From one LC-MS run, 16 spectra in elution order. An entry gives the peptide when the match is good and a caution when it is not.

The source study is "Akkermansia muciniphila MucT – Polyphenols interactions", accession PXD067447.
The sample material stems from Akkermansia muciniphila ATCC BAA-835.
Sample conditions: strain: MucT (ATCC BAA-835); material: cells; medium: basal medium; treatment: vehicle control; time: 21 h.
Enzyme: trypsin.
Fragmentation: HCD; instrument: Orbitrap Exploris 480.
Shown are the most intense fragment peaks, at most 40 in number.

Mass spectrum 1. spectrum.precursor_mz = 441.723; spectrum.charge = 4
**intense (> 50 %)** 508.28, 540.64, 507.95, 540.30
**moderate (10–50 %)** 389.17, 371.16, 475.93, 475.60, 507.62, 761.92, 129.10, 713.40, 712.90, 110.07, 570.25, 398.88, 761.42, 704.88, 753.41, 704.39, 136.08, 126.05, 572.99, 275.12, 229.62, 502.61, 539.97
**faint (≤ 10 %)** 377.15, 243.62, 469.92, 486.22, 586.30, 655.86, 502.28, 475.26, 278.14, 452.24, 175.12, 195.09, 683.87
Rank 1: DGGPKDYKTAHAYVNK (prob. 60%) or anything else (prob. 40%)
Fragment ions:
110.07 immonium H
129.10 y_1-18
136.08 immonium Y
398.88 y_10(3+)
452.24 y_8(2+)
570.25 b_6

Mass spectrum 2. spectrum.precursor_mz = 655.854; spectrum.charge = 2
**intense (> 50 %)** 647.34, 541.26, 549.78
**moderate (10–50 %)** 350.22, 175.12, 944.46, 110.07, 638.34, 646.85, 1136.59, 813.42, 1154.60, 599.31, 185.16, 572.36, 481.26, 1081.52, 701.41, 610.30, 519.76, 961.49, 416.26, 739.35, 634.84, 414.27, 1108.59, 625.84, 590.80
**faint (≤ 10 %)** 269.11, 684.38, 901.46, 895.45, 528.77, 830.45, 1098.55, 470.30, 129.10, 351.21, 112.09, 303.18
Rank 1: LVHMEERLGAR (prob. 99%)
Modifications: none | Matched intensity: 85%
Fragment ions:
110.07 immonium H
112.09 immonium R-17
175.12 y_1
185.16 a_2
269.11 int(HM)
303.18 y_3
350.22 b_3
416.26 y_4
481.26 b_4
541.26 y_9-17(2+)
549.78 y_9(2+)
572.36 y_5
590.80 y_10-17(2+)
599.31 y_10(2+)
610.30 b_5
646.85 precursor-18(2+)
647.34 precursor-17(2+)
684.38 y_6-17
701.41 y_6
739.35 b_6
813.42 y_7-17
830.45 y_7
895.45 b_7
944.46 y_8-17
961.49 y_8
1081.52 y_9-17
1098.55 y_9
1108.59 a_10
1136.59 b_10

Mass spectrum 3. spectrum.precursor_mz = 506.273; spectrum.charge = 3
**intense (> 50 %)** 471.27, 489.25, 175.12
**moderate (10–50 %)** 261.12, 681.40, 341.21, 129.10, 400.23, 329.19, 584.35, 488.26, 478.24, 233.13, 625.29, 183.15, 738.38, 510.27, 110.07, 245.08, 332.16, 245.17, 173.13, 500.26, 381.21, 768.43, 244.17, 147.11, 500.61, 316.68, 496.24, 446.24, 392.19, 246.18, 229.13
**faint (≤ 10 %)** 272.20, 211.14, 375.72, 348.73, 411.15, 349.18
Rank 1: unassigned

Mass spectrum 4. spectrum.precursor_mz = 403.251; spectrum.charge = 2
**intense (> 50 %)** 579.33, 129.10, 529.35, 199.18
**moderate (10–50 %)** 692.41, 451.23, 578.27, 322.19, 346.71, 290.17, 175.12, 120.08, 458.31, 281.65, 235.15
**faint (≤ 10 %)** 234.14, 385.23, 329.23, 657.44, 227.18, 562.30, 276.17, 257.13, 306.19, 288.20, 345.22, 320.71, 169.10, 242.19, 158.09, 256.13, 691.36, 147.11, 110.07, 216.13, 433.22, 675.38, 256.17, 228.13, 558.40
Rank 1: ILAGYLR (prob. 35%) or anything else (prob. 65%)
Fragment ions:
158.09 y_1-17
175.12 y_1
199.18 a_2
227.18 b_2
281.65 y_5-17(2+)
288.20 y_2
290.17 y_5(2+)
346.71 y_6(2+)
562.30 y_5-17
579.33 y_5
675.38 y_6-17
692.41 y_6

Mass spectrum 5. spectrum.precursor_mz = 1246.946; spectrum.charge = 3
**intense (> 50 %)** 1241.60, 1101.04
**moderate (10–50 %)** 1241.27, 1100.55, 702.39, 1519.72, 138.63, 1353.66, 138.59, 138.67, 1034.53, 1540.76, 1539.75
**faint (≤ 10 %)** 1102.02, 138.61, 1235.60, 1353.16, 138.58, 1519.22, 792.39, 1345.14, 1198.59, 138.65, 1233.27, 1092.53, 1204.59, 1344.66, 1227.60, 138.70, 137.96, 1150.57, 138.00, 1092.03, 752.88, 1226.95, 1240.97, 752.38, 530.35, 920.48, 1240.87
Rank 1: LIFRGDHNQHRESFAIYDARYDNKPLYQSGQ (prob. 60%) or anything else (prob. 40%)
Fragment ions:
530.35 b_4
702.39 b_6
752.38 b_12(2+)
752.88 b_12(2+) 13C
792.39 y_7
920.48 y_8
1034.53 y_9
1092.03 b_18-17(2+)
1092.53 b_18-17(2+) 13C
1100.55 b_18(2+)
1241.27 precursor-17(3+)
1241.60 precursor-17(3+) 13C
1353.16 b_22(2+)
1353.66 b_22(2+) 13C
1519.22 y_25(2+)
1519.72 y_25(2+) 13C
1539.75 y_13
1540.76 y_13 13C

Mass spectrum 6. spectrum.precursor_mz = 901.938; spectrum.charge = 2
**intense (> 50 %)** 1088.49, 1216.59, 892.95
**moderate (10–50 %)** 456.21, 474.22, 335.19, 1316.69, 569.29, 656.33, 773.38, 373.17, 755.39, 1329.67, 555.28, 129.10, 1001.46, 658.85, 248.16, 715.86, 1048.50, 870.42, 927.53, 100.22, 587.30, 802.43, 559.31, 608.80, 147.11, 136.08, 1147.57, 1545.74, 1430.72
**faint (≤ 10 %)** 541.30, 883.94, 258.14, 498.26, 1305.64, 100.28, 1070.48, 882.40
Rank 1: SGIDTIKSMDVTGYSTK (prob. 90%)
Modifications: none | Matched intensity: 87%
Fragment ions:
129.10 y_1-18
136.08 immonium Y
147.11 y_1
248.16 y_2
258.14 b_3
335.19 y_3
373.17 b_4
456.21 b_5-18
474.22 b_5
498.26 y_4
555.28 y_5
559.31 a_6
569.29 b_6-18
587.30 b_6
608.80 y_11(2+)
656.33 y_6
715.86 y_13(2+)
755.39 y_7
773.38 y_14(2+)
802.43 b_8
870.42 y_8
892.95 precursor-18(2+)
1001.46 y_9
1048.50 b_10
1070.48 y_10-18
1088.49 y_10
1147.57 b_11
1216.59 y_11
1305.64 b_13
1329.67 y_12
1430.72 y_13
1545.74 y_14

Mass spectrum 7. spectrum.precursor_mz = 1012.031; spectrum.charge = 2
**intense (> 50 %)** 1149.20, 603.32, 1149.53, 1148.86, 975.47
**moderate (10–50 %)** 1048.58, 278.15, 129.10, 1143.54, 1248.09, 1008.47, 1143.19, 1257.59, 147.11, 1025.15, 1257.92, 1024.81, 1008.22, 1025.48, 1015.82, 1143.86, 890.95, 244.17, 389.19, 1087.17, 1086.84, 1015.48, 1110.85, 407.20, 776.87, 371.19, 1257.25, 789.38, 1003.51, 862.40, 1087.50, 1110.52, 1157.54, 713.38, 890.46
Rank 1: IAGEVKDFDPAPYFKTPK (prob. 90%)
Modifications: none | Matched intensity: 20%
Fragment ions:
129.10 y_1-18
147.11 y_1
244.17 y_2
371.19 b_4
713.38 b_7
890.46 b_16(2+)
975.47 b_9
1003.51 precursor-17(2+)
1048.58 y_9

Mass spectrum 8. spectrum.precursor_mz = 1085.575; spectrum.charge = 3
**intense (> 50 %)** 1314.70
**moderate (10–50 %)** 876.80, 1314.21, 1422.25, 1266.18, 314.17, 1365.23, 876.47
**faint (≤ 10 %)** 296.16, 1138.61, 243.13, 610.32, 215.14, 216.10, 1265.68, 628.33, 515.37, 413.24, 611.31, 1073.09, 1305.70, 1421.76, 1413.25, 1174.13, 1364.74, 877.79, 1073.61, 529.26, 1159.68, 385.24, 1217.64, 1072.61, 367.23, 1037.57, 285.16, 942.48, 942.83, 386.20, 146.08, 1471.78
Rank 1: EIAVNTPPSAMASSNVAGLEGVSVQKSDKIVR (prob. 65%) or EIAVNTPPSAM[Oxidation]AASNVAGLEGVSVQKSDKIVR (prob. 25%)
The fragments do not clearly separate these candidates.
Fragment ions (best match):
215.14 a_2
243.13 b_2
285.16 int(AVN)
296.16 b_3-18
314.17 b_3
385.24 a_4
413.24 b_4
515.37 y_4
610.32 b_6-18
611.31 b_6-17
628.33 b_6
1159.68 y_10
1265.68 y_25(2+)
1266.18 y_25(2+) 13C
1305.70 y_26-17(2+)
1314.21 y_26(2+)
1364.74 y_27(2+)
1413.25 y_28-17(2+)

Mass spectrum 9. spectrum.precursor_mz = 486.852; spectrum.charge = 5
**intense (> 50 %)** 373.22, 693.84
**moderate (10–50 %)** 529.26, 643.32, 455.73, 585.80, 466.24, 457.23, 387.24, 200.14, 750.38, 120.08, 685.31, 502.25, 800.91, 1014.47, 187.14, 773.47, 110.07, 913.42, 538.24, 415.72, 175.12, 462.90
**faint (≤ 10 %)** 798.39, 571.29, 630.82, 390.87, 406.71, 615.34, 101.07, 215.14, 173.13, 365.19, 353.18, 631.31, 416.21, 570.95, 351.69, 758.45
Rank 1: NLHHISQTLTDLFHREDPTR (prob. 99%)
Modifications: none | Matched intensity: 83%
Fragment ions:
101.07 immonium Q
110.07 immonium H
120.08 immonium F
175.12 y_1
187.14 int(TL-28)
200.14 a_2
215.14 int(TL)
351.69 b_6(2+)
353.18 y_8(3+)
365.19 b_3
373.22 y_3
390.87 y_9(3+)
406.71 b_7-18(2+)
415.72 b_7(2+)
455.73 y_7(2+)
457.23 b_8-18(2+)
462.90 y_11(3+)
466.24 b_8(2+)
502.25 b_4
529.26 y_8(2+)
538.24 int(HRED)
585.80 y_9(2+)
615.34 b_5
630.82 b_11(2+)
643.32 y_10(2+)
693.84 y_11(2+)
750.38 y_12(2+)
800.91 y_13(2+)

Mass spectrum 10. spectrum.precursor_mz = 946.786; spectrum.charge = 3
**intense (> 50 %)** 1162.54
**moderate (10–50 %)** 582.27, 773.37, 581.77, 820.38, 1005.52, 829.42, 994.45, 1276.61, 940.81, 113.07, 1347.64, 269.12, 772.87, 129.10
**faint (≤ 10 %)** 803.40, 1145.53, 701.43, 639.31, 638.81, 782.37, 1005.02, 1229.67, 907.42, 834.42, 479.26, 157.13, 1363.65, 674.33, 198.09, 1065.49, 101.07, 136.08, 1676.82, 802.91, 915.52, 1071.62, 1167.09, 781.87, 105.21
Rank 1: ALGYMEK[Acetyl]PCEIAQSIPASSPEDFNAK (prob. 85%) or [Acetyl]-ALGYMEKPCEIAQSIPASSPEDFNAK (prob. 5%)
The doubt is over which residue is modified.
Modifications: acetylation on K7 | Matched intensity: 63%
Fragment ions (best match):
101.07 immonium Q
129.10 y_1-18
136.08 immonium Y
157.13 a_2
479.26 y_4
581.77 y_11(2+)
582.27 y_11(2+) 13C
639.31 b_11(2+)
772.87 y_15-17(2+)
773.37 b_14-18(2+)
782.37 b_14(2+)
820.38 y_7
829.42 y_16-17(2+)
907.42 y_8
994.45 y_9
1065.49 y_10
1145.53 y_11-17
1162.54 y_11
1676.82 b_15

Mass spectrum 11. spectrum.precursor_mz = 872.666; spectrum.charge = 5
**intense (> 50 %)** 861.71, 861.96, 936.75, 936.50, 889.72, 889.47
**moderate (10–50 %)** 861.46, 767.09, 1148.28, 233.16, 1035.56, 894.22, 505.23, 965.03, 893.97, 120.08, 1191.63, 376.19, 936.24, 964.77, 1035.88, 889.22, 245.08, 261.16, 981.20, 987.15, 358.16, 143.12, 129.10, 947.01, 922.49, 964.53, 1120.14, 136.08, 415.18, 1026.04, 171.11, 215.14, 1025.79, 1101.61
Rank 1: LFDELGIEPEIYHLNEAHGLAAAFHVLAKTGSVEEVRKR (prob. 60%) or anything else (prob. 40%)
Fragment ions:
120.08 immonium F
136.08 immonium Y
233.16 a_2
261.16 b_2
376.19 b_3
505.23 b_4
1120.14 y_21(2+)
1148.28 y_31(3+)

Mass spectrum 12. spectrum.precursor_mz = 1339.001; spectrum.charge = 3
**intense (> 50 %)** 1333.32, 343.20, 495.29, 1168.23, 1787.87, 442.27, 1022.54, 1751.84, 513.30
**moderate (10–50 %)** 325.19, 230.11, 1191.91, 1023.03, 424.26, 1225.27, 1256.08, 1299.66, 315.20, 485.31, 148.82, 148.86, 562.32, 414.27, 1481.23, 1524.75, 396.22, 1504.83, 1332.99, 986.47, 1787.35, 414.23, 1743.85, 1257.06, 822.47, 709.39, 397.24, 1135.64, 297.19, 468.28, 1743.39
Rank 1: AGTLVAPNGWSPEHGPREDGVMHDQQLIAELFSNTIK (prob. 45%) or AGTLVAPNGWSPEHGPREDGVMHDQQIIAELFSNTIK (prob. 45%)
The I/L forms fit the peaks equally well.
Fragment ions (best match):
230.11 b_3
315.20 a_4
325.19 b_4-18
343.20 b_4
414.27 a_5
424.26 b_5-18
442.27 b_5
485.31 a_6
495.29 b_6-18
513.30 b_6
562.32 y_5
709.39 y_6
822.47 y_7
986.47 b_19(2+)
1022.54 y_9
1135.64 y_10
1256.08 b_24(2+)
1299.66 y_23(2+)
1332.99 precursor-18(3+)
1333.32 precursor-17(3+)
1481.23 y_26(2+)
1504.83 y_13
1524.75 y_27(2+)
1751.84 y_31(2+)
1787.35 y_32(2+)

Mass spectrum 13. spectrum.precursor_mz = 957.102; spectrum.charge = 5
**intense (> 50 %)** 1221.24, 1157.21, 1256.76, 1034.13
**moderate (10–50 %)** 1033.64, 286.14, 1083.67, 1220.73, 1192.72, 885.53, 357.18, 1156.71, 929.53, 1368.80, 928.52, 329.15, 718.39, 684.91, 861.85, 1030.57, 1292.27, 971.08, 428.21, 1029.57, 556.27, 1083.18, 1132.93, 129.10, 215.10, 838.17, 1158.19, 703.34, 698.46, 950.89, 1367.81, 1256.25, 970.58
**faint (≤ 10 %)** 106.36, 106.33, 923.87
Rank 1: unknown
Seems to contain ions of: VDAAAGAFVPFKLVLPLKTPIPVNFNK [z=3] - b_2 215.10, b_3 286.14, b_4 357.18, b_5 428.21, b_7 556.27, b_8 703.34, y_6 718.39, y_8 928.52, y_9 1029.57, y_12 1367.81

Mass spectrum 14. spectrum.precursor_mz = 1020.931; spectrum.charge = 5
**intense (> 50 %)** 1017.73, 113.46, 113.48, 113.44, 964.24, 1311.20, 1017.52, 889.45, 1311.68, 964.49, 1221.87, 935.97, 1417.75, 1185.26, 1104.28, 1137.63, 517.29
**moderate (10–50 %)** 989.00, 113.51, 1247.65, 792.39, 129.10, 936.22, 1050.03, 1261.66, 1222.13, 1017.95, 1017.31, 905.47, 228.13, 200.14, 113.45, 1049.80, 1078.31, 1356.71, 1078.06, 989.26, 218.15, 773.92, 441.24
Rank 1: no confident match

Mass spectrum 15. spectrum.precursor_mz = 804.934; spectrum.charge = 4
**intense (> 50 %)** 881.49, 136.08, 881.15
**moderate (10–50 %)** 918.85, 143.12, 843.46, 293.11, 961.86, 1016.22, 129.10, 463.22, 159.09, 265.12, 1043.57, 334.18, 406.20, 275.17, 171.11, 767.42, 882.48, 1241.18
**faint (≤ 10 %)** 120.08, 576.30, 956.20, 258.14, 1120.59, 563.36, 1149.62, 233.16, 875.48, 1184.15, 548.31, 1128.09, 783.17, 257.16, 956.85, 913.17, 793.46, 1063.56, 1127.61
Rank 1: GIYELLDINDTLRDMITDRAPSVVLKQK (prob. 90%)
Modifications: none | Matched intensity: 80%
Fragment ions:
129.10 y_1-18
136.08 immonium Y
143.12 a_2
171.11 b_2
257.16 y_2-18
258.14 y_2-17
265.12 int(YE-28)
275.17 y_2
293.11 int(YE)
334.18 b_3
406.20 int(IYE)
463.22 b_4
548.31 a_5
563.36 y_10(2+)
576.30 b_5
767.42 y_20(3+)
793.46 y_14(2+)
843.46 y_22(3+)
881.15 y_23(3+)
881.49 y_23(3+) 13C
918.85 y_24(3+)
961.86 y_25(3+)
1016.22 y_26(3+)

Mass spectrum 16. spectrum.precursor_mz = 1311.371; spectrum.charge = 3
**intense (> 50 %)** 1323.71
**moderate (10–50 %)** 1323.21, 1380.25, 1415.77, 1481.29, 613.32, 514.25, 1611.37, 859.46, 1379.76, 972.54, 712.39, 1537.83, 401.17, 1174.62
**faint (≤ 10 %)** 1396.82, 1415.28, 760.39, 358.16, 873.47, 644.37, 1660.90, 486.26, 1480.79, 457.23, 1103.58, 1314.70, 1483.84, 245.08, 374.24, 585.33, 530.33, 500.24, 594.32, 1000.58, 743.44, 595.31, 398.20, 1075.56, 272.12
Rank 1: GVDEIVVFLMALPTQATLGYAQMSPSIVEKVNGVQVK (prob. 90%)
Modifications: none | Matched intensity: 78%
Fragment ions:
245.08 int(DE)
272.12 b_3
358.16 int(DEI)
374.24 y_3
398.20 int(PTQA)
401.17 b_4
457.23 int(VDEI)
486.26 a_5
514.25 b_5
530.33 y_5
585.33 a_6
595.31 b_6-18
613.32 b_6
644.37 y_6
712.39 b_7
743.44 y_7
859.46 b_8
972.54 b_9
1000.58 y_9
1103.58 b_10
1174.62 b_11
1314.70 y_25-17(2+)
1323.21 y_25(2+)
1323.71 y_25(2+) 13C
1396.82 y_13
1415.28 y_27(2+)
1415.77 y_27(2+) 13C
1480.79 y_28(2+)
1481.29 y_28(2+) 13C
1483.84 y_14